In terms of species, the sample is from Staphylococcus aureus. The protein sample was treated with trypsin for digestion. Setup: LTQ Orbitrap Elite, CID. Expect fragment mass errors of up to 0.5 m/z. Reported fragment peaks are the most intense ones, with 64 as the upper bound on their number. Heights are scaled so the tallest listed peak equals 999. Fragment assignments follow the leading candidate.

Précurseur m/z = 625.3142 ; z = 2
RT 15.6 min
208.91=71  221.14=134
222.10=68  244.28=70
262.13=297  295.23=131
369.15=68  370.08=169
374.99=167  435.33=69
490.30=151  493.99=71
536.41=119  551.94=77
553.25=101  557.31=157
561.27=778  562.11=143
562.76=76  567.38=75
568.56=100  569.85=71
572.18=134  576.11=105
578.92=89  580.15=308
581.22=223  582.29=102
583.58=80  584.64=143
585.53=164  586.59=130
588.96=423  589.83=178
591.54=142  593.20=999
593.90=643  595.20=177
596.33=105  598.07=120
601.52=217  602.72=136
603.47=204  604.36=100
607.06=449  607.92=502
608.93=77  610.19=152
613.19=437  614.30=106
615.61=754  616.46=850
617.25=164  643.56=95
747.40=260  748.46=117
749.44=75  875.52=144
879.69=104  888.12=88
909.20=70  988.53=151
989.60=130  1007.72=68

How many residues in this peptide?
The peptide has 10 residues.

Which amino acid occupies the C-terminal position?
It is arginine (R).

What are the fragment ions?
y4+ = 490.30, y6+ = 747.40, y7+ = 875.52, y9++ = 551.94, b2+ or y2+ = 262.13, y8+ or b8+ = 988.53, prec-H2O++ = 616.46, y6+ isotope = 748.46

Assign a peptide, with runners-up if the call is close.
{"M(+15.99)NLKQEVESR": "99%"}

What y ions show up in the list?
y4, y6, y7 and y9.